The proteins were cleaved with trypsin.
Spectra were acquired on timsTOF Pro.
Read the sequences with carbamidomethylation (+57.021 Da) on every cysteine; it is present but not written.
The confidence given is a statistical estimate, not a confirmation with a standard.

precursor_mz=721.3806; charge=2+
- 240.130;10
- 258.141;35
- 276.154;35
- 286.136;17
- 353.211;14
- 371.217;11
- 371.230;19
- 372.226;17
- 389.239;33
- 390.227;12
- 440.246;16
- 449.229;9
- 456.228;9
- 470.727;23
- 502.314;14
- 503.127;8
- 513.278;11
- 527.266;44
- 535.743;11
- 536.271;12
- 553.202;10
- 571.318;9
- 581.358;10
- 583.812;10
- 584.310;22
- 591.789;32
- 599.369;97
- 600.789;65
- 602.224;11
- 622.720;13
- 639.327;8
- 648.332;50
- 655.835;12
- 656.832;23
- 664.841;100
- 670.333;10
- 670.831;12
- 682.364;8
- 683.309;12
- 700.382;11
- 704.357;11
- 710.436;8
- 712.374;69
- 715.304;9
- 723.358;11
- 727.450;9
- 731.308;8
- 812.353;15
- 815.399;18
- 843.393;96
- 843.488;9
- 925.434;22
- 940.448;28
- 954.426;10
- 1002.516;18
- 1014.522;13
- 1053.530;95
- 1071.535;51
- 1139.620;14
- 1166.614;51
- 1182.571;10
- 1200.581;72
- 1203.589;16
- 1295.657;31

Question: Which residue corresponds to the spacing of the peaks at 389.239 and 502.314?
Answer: Here the gap is 113.075, a match for leucine or isoleucine (L/I) with its residue mass of 113.084.

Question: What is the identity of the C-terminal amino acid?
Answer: Lysine, i.e. K.

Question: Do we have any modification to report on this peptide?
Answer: No, none to report.

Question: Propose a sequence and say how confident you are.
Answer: EKYDGHLPIEIK (0.95)

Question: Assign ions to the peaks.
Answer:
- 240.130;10 b2-H2O
- 258.141;35 b2
- 276.154;35 ?
- 286.136;17 ?
- 353.211;14 ?
- 371.217;11 ?
- 371.230;19 y3-H2O
- 372.226;17 ?
- 389.239;33 y3
- 390.227;12 ?
- 440.246;16 ?
- 449.229;9 ?
- 456.228;9 ?
- 470.727;23 b8^2+
- 502.314;14 y4
- 503.127;8 ?
- 513.278;11 ?
- 527.266;44 b9^2+
- 535.743;11 ?
- 536.271;12 ?
- 553.202;10 ?
- 571.318;9 ?
- 581.358;10 y5-H2O
- 583.812;10 y10-H2O^2+
- 584.310;22 y10-NH3^2+
- 591.789;32 b10^2+
- 599.369;97 y5
- 600.789;65 ?
- 602.224;11 ?
- 622.720;13 ?
- 639.327;8 b11-H2O^2+
- 648.332;50 b11^2+
- 655.835;12 ?
- 656.832;23 ?
- 664.841;100 ?
- 670.333;10 ?
- 670.831;12 ?
- 682.364;8 ?
- 683.309;12 ?
- 700.382;11 ?
- 704.357;11 ?
- 710.436;8 ?
- 712.374;69 parent-H2O^2+
- 715.304;9 ?
- 723.358;11 ?
- 727.450;9 ?
- 731.308;8 ?
- 812.353;15 ?
- 815.399;18 a7
- 843.393;96 b7
- 843.488;9 ?
- 925.434;22 ?
- 940.448;28 b8
- 954.426;10 ?
- 1002.516;18 ?
- 1014.522;13 ?
- 1053.530;95 b9
- 1071.535;51 ?
- 1139.620;14 ?
- 1166.614;51 y10-H2O
- 1182.571;10 b10
- 1200.581;72 ?
- 1203.589;16 ?
- 1295.657;31 b11

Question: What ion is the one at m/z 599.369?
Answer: m/z 599.369 is due to y5, that is, the last 5 residues (PIEIK), charge 1+.

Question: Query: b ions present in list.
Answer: b2, b7, b8, b9, b10 and b11.

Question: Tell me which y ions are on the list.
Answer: y3, y4 and y5.